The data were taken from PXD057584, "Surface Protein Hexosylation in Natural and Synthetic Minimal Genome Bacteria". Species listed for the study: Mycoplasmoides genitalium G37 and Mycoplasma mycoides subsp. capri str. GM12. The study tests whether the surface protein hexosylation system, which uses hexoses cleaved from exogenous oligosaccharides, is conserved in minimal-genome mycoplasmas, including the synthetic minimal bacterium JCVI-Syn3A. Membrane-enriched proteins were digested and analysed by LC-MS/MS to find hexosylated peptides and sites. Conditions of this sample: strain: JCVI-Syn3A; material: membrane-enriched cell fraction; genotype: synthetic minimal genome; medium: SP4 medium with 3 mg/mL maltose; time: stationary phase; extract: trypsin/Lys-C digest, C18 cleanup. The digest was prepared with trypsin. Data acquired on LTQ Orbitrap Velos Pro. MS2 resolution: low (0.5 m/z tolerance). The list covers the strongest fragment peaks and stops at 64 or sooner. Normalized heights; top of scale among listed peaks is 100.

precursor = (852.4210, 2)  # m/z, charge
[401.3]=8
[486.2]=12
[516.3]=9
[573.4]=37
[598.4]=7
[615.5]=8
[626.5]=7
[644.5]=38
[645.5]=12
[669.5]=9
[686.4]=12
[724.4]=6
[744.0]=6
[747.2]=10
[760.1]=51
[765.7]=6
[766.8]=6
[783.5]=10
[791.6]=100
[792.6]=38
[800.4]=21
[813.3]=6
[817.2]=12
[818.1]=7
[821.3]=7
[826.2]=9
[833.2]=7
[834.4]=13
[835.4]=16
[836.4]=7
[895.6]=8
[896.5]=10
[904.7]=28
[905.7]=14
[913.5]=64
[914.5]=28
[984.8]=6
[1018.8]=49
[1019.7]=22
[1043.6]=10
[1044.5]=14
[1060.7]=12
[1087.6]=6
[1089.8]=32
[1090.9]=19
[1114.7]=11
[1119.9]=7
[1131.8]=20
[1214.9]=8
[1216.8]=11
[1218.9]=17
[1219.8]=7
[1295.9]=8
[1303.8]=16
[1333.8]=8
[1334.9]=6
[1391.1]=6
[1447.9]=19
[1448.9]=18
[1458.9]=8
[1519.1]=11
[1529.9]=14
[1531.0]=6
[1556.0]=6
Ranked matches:
* (cam)-GAAGGDEANIFAGDLLR, probability 0.70
Fragment matches:
[401.3]=8 y3
[486.2]=12 b6
[516.3]=9 y4
[573.4]=37 y5
[598.4]=7 b7-NH3
[615.5]=8 b7
[626.5]=7 y6-H2O
[644.5]=38 y6
[645.5]=12 y6 M+1
[669.5]=9 n/a
[686.4]=12 b8
[724.4]=6 y14^2
[744.0]=6 n/a
[747.2]=10 n/a
[760.1]=51 y15^2
[765.7]=6 n/a
[766.8]=6 n/a
[783.5]=10 b9-NH3
[791.6]=100 y7
[792.6]=38 y7 M+1
[800.4]=21 b9
[813.3]=6 n/a
[817.2]=12 n/a
[818.1]=7 n/a
[821.3]=7 n/a
[826.2]=9 n/a
[833.2]=7 n/a
[834.4]=13 n/a
[835.4]=16 n/a
[836.4]=7 n/a
[895.6]=8 b10-H2O
[896.5]=10 b10-NH3
[904.7]=28 y8
[905.7]=14 y8 M+1
[913.5]=64 b10
[914.5]=28 b10 M+1
[984.8]=6 n/a
[1018.8]=49 y9
[1019.7]=22 y9 M+1
[1043.6]=10 b11-NH3
[1044.5]=14 n/a
[1060.7]=12 b11
[1087.6]=6 n/a
[1089.8]=32 y10
[1090.9]=19 y10 M+1
[1114.7]=11 b12-NH3
[1119.9]=7 n/a
[1131.8]=20 b12
[1214.9]=8 n/a
[1216.8]=11 n/a
[1218.9]=17 y11
[1219.8]=7 y11 M+1
[1295.9]=8 n/a
[1303.8]=16 b14
[1333.8]=8 y12
[1334.9]=6 y12 M+1
[1391.1]=6 n/a
[1447.9]=19 y14
[1448.9]=18 y14 M+1
[1458.9]=8 n/a
[1519.1]=11 y15
[1529.9]=14 b16
[1531.0]=6 b16 M+1
[1556.0]=6 n/a